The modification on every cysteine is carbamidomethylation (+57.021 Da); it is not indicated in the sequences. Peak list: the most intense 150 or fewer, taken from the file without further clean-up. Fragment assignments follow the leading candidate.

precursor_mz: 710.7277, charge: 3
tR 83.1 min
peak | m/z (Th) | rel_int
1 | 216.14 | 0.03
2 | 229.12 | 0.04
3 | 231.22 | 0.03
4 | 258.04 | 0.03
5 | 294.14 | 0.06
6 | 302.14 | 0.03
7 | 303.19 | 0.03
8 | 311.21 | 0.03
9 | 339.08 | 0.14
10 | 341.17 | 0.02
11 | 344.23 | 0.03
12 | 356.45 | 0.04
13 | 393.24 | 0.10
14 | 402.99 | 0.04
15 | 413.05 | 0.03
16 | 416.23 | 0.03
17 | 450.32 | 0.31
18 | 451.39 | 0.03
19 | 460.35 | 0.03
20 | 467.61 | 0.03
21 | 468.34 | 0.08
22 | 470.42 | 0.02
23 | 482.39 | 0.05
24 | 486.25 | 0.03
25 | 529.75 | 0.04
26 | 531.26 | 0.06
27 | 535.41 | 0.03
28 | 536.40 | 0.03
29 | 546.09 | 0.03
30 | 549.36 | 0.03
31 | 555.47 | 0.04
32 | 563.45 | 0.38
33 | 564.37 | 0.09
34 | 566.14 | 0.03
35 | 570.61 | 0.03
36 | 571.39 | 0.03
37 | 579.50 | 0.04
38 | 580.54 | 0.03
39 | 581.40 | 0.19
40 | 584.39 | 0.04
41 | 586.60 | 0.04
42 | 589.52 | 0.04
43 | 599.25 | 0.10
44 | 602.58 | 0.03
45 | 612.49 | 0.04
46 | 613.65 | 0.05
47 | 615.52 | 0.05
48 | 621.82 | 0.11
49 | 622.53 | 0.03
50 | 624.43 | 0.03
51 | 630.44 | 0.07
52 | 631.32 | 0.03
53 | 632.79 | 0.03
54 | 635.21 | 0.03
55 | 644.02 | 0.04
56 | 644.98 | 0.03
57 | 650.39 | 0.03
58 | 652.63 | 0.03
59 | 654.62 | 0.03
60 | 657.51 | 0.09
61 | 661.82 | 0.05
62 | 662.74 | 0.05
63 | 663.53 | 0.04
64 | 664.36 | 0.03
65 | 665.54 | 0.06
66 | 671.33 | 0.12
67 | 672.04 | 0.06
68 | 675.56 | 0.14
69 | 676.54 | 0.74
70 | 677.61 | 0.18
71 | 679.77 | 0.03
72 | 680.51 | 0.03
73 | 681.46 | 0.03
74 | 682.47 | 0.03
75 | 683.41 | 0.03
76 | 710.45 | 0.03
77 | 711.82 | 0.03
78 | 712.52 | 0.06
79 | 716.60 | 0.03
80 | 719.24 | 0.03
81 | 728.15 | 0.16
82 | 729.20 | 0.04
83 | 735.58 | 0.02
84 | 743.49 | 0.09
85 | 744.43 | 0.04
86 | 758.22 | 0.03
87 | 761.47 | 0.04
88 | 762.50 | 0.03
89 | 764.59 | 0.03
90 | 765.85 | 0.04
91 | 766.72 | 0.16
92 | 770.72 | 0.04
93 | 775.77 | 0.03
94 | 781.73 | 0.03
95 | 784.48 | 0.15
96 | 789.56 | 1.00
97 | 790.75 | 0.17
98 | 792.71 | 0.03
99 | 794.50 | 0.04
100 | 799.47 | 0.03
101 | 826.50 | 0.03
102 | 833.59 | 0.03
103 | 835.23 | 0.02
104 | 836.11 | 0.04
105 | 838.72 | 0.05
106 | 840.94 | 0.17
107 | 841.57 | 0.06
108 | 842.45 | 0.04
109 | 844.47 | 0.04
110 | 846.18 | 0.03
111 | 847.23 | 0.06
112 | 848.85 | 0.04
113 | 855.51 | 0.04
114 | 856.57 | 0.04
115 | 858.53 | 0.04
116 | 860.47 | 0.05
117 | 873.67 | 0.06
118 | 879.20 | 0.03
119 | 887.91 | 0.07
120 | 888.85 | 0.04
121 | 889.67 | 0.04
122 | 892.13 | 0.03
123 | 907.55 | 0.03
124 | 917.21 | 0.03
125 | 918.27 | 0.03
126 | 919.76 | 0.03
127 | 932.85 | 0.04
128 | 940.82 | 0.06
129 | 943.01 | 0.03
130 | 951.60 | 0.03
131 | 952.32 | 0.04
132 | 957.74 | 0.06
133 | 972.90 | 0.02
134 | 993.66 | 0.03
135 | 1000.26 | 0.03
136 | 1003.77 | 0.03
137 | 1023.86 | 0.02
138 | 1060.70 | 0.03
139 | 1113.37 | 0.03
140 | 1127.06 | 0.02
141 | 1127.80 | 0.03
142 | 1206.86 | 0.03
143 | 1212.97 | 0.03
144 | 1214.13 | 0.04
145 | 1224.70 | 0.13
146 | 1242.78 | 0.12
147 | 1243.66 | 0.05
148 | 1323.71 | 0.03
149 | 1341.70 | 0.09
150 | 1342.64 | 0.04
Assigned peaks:
ion	m/z
y2 +FK	294.14
y3 +V	393.24
y4 +G	450.32
y5 +I	563.45
y6 +I	676.54
y7 +I	789.56
y14 2+	766.72
b2 +EV	229.12
b4 +QE	486.25
b5 +L	599.25
b11	1242.78
b11 2+	621.82
b12 +V	1341.70
b12 2+	671.33
b13 2+ +I	728.15
b14 2+ +I	784.48
b15 2+ +I	840.94
b4-H2O	468.34
b5-H2O	581.40
b11-H2O	1224.70
y6 2+ or b3-H2O	339.08
y4 isotope	451.39
y6 isotope	677.61
y7 isotope	790.75
b11 isotope	1243.66
b12 isotope	1342.64
Proposed peptide: EVQELLKDGDDVIIIGVFK
Confidence: 99%
Not ruled out: none
Theoretical neutral mass: 2129.1620 Da
Share of listed intensity explained: 51%
Bonds covered: 10 of 18
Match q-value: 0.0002
Protein match: Protein disulfide-isomerase A4 (JEQ12_015860, A0A6P7E144)
Taxon: Ovis aries
Order not fixed by the main ion series: E1-V2, Q3-E4, L6-D11, F18-K19

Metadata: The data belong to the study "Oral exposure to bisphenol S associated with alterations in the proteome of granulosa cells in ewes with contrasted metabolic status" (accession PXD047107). Species: Ovis aries. Conditions of this sample: strain: Ile-de-France; material: granulosa cells from preovulatory follicles; fraction: gel band 1. Proteolysis was carried out with trypsin. Spectra were acquired on LTQ Orbitrap Velos. MS2 resolution: low (0.5 m/z tolerance).